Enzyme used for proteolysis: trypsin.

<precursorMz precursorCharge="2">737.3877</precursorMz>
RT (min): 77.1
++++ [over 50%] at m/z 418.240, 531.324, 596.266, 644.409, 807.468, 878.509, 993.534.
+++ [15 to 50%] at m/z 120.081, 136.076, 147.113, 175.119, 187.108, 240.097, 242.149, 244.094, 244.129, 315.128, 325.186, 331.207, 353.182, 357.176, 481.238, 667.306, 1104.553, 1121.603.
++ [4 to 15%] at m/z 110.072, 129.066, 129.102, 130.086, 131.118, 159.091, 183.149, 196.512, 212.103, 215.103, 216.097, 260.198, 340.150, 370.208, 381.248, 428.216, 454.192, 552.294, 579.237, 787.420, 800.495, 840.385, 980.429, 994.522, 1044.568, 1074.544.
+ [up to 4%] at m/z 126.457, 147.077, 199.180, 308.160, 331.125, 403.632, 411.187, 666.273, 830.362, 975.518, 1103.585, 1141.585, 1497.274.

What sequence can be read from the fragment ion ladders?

Converting the precursor at m/z 737.3877 (2+) to neutral mass gives 1472.761 Da.

The y-ion series, read from the C-terminus, with a start of 19.018 (water plus a proton):
y1 175.119: +156.101 = R
y 331.207: +156.088 = a gap that fits R, or G + V (order open)
y 418.240: +87.033 = S
y 531.324: +113.084 = L/I
y 644.409: +113.085 = L/I
y 807.468: +163.059 = Y
y 878.509: +71.041 = A
y 993.534: +115.025 = D
y 1121.603: +128.069 = Q
Going from the last y ion to the whole peptide (MH+): 352.17 = an unresolved gap

b ladder from the N-terminus, baseline proton = 1.007:
b 240.097: +239.090 = an unresolved gap
b 353.182: +113.085 = L/I
b 481.238: +128.056 = Q
b 596.266: +115.028 = D
b 667.306: +71.040 = A
b 830.362: +163.056 = Y

Putting the steps together: <gap 239.090>LQDAYLLS<gap 156.088>R. This is not a full sequence. L is written for L/I.

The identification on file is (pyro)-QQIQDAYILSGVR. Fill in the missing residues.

(pyro)-QQ accounts for the 239.090 gap (calc. 239.091).
GV accounts for the 156.088 gap (calc. 156.090).
Peptide mass: 1472.762 Da (calculated).

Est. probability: 0.99
Fragment ions: y9 at 993.53, y7 at 807.47, y5 at 531.32, y6 at 644.41, y8 at 878.51, b5 at 596.27, y4 at 418.24, b6 at 667.31, y10 at 1121.60, b3 at 353.18, b2 at 240.10, internal SGV at 244.13, internal QI at 242.15, a3 at 325.19, internal IQD at 357.18, y1 at 175.12, y3 at 331.21, internal QDA at 315.13, internal QD at 244.09, Y immonium at 136.08, b4 at 481.24, y10-H2O 2+ at 552.29, b5-NH3 at 579.24, internal QIQ at 370.21, internal QD-CO at 216.10, internal IQDA at 428.22, a2 at 212.10, y10-H2O at 1103.59, y9-H2O at 975.52, b7 at 830.36